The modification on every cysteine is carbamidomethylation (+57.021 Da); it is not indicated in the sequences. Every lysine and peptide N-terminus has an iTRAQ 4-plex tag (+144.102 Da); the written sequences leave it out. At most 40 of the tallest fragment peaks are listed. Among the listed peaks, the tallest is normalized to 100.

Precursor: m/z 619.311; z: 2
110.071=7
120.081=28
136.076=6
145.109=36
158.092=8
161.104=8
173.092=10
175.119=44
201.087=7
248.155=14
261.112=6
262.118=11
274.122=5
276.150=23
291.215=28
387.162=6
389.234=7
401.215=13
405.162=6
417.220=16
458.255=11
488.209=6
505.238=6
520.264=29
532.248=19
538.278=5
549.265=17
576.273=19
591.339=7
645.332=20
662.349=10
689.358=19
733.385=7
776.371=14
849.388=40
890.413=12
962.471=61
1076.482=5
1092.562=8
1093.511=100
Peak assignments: y(1)+ +R (175.12), y(4)+ +NSE (505.24), y(5)+ +A (576.27), y(6)+ +L (689.36), y(7)+ +C (849.39), y(8)+ +L (962.47), b(1)+ +M (276.15), b(2)+ +L (389.23), b(3)+ +C (549.27), b(4)+ +L (662.35), b(5)+ +A (733.39), y(1)-NH3+ (158.09), y(4)-NH3+ (488.21), a(1)+ (248.16), intact tag (145.11)
Best candidate: MLCLANSER - 99%
Chemical formula: C47[13C]3H88N15[15N]O16S2
Calculated monoisotopic mass: 1236.6077 Da
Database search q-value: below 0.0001
Protein match: Dynein, axonemal, heavy chain 6 (Dnah6, E9Q0B6)
Protein's organism: Mus musculus

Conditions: The sample is from Mus musculus. Conditions of this sample: material: sperm; itraq mix: Cmtm4 knockout and wild type. Digestion enzyme: trypsin. The instrument was Q Exactive.